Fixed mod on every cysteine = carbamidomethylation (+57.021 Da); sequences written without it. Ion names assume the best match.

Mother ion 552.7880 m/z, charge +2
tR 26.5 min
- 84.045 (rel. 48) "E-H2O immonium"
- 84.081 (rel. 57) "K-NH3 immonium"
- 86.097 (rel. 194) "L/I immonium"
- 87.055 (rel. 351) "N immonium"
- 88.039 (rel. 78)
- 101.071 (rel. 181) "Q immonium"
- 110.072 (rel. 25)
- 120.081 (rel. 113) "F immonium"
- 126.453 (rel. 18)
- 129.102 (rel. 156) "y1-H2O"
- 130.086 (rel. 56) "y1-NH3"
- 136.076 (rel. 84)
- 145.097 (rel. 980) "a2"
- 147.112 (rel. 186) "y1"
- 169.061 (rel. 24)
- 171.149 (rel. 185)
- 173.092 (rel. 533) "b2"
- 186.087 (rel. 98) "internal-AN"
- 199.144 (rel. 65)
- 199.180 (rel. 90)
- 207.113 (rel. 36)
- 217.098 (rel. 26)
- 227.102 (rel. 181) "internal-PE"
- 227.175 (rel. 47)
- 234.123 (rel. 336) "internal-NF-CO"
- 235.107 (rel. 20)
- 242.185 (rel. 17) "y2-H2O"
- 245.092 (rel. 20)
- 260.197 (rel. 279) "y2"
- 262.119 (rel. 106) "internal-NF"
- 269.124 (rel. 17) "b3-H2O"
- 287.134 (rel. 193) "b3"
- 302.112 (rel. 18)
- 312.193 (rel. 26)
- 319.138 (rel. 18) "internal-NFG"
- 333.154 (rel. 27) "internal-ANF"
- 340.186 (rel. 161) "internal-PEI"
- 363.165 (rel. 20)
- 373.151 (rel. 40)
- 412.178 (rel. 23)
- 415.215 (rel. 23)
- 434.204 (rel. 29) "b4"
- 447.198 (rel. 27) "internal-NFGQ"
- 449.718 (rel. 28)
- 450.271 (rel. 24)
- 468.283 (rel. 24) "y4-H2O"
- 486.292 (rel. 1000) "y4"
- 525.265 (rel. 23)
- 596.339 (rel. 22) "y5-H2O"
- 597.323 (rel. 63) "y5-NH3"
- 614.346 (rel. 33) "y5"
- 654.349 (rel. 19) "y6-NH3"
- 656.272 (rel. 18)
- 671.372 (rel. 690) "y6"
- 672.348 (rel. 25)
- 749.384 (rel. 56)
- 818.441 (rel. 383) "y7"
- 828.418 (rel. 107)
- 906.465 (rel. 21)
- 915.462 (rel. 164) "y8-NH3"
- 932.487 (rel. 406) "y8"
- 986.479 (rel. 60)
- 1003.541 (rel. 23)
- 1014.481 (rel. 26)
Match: TANFGQPEIK
Conf.: 0.99
Modified residues: none; Precursor mass error: +0.3 ppm; Matched intensity: 85%; Bond coverage: 7 of 9; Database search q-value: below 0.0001; Measured neutral mass: 1103.561 Da; Stretches of unproven order: T1-A2, P7-E8

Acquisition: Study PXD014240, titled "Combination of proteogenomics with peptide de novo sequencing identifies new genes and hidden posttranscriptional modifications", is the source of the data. Material from Sordaria macrospora was analysed. Proteins were cut into peptides with trypsin.